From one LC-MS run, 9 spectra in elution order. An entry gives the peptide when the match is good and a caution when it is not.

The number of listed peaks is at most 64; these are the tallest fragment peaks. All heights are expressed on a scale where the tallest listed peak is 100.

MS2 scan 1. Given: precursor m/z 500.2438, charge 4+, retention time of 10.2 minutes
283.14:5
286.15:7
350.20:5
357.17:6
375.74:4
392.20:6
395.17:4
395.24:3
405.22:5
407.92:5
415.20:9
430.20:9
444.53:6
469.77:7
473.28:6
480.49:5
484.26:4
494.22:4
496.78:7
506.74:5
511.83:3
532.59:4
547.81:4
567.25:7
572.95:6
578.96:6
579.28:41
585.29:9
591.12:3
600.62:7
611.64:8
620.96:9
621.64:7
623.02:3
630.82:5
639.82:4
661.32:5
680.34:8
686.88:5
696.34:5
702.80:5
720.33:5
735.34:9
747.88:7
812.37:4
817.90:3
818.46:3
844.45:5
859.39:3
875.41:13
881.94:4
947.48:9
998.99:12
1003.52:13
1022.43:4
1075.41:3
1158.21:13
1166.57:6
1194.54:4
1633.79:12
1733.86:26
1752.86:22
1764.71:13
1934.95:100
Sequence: no reliable match

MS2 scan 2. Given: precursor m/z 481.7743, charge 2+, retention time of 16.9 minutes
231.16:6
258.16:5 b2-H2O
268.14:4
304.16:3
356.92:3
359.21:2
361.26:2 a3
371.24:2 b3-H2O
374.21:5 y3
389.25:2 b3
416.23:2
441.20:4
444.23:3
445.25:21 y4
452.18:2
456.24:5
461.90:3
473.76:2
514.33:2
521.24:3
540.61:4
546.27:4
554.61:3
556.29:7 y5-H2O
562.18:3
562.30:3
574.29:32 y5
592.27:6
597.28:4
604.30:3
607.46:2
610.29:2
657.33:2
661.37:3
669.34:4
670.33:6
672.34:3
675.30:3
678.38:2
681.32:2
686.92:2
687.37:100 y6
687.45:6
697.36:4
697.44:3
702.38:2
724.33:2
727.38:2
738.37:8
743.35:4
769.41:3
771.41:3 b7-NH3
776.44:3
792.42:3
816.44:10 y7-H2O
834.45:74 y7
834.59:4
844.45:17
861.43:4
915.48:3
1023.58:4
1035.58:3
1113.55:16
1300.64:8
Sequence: KFIEAAQR
How sure: 0.90

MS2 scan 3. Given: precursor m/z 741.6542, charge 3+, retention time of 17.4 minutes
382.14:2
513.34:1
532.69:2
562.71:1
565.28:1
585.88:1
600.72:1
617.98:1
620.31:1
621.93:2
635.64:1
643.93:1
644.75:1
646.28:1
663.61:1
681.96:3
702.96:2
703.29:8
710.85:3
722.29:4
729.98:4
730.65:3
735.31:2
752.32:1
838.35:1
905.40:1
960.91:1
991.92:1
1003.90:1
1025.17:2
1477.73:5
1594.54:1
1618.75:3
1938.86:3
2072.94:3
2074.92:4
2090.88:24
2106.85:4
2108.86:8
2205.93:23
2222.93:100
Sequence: unknown

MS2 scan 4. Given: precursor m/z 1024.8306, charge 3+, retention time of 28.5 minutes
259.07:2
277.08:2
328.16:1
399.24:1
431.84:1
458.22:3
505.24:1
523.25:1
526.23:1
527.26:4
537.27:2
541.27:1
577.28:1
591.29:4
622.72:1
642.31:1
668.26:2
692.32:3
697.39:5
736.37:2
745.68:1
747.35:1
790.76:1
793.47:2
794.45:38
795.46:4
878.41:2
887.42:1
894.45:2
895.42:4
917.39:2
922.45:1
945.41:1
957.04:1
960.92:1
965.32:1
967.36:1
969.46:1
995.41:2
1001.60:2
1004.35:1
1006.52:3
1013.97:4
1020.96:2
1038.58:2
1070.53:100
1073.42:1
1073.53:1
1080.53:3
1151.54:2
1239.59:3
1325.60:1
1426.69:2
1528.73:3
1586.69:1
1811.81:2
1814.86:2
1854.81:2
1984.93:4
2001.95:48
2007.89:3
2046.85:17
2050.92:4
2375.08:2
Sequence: none found

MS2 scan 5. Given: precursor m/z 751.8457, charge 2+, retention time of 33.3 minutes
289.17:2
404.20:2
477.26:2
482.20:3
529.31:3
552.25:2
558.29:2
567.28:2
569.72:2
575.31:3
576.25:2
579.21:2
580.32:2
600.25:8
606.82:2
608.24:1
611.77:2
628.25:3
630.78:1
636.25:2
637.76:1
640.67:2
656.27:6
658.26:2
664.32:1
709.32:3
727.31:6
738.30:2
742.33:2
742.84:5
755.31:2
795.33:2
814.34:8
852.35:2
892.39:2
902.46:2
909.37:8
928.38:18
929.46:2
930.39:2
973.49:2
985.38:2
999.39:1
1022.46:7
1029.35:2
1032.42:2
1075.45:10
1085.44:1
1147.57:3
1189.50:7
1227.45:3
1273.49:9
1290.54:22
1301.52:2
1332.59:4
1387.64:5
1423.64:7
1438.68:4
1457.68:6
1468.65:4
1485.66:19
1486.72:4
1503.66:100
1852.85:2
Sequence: unassigned

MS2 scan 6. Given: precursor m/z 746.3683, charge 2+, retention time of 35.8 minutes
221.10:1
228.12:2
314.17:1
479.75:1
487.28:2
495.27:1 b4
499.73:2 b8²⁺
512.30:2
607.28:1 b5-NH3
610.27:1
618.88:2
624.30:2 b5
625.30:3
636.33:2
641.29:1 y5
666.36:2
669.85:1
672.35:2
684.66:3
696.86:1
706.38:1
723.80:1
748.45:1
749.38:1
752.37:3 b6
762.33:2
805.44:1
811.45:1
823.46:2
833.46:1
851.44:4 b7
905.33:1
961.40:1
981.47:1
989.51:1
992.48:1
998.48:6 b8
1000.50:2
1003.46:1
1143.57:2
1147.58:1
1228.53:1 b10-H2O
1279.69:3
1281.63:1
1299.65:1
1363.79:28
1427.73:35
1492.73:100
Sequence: [Gln->pyro-Glu]-QRVQEQVM[Oxidation]M[Oxidation]TVK
How sure: 0.90

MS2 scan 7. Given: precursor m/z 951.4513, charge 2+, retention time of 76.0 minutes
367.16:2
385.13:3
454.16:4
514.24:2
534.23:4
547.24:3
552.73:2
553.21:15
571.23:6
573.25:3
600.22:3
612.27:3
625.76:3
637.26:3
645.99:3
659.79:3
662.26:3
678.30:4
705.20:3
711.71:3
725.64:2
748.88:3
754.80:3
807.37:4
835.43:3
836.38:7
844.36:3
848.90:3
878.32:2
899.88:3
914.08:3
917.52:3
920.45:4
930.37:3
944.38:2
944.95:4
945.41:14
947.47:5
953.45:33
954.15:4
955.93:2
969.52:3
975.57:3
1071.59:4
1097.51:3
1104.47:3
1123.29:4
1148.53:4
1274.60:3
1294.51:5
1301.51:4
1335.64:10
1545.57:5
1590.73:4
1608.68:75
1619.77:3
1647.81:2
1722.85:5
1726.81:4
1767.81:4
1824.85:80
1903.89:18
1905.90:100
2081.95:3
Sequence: no peptide assigned

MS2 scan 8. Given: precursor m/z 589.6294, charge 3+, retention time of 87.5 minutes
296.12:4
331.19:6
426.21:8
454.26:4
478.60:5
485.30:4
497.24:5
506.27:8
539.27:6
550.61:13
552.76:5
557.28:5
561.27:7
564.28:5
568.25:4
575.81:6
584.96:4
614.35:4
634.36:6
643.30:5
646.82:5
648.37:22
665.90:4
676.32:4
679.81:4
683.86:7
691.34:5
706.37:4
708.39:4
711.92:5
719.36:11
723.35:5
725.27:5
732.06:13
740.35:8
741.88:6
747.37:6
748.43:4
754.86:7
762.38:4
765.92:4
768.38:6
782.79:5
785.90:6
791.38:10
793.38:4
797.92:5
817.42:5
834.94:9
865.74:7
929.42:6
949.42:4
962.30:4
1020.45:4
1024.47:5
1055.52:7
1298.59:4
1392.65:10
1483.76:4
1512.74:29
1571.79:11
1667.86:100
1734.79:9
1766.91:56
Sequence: unidentified

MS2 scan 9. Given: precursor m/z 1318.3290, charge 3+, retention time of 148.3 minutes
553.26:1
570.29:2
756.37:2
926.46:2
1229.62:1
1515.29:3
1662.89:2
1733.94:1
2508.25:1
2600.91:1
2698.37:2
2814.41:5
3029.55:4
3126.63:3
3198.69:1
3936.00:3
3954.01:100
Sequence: unassigned

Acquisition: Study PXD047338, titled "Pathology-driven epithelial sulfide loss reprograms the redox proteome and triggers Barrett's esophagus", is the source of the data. Material from Homo sapiens was analysed. Experimental condition: material: esophageal biopsy. The sample was digested using trypsin. Acquired on timsTOF Pro 2.